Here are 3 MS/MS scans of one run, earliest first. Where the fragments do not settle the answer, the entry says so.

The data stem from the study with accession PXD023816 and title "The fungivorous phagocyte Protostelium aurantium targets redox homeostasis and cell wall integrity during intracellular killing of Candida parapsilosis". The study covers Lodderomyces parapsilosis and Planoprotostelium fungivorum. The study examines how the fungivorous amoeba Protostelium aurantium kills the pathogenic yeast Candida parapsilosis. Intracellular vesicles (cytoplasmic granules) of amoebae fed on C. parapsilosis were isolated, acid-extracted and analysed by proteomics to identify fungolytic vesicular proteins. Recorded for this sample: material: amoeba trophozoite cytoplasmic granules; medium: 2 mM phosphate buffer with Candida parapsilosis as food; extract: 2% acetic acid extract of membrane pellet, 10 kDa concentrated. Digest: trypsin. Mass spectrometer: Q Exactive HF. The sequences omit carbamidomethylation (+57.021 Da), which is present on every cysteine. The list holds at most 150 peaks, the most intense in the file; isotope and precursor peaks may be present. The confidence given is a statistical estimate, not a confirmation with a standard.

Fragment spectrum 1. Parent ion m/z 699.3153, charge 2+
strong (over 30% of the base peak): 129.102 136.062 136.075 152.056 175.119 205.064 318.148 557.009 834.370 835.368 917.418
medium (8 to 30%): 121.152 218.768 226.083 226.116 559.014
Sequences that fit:
1) M[Oxidation]GLVM[Oxidation]PSCSIDR - 90%
Fragment assignments:
175.119 y1
834.370 y7
205.064 b2
318.148 b3
917.418 y8-CH4SO
835.368 y7 isotope

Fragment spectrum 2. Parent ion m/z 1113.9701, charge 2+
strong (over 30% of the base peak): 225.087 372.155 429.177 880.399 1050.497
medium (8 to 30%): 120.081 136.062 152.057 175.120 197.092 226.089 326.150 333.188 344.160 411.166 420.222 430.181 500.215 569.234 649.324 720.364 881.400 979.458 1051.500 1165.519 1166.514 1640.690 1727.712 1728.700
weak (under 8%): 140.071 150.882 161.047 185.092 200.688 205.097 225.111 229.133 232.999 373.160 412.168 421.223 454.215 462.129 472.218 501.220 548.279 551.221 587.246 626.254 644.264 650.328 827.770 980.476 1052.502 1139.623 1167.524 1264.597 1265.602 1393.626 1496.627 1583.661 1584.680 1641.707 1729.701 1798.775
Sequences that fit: unidentified

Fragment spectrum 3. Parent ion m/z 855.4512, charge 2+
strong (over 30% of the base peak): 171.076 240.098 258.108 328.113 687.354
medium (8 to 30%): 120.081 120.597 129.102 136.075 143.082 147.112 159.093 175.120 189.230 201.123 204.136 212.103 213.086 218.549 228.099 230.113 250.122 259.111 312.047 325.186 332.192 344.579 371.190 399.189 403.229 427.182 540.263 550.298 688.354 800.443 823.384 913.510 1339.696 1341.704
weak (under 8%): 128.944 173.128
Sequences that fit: no peptide assigned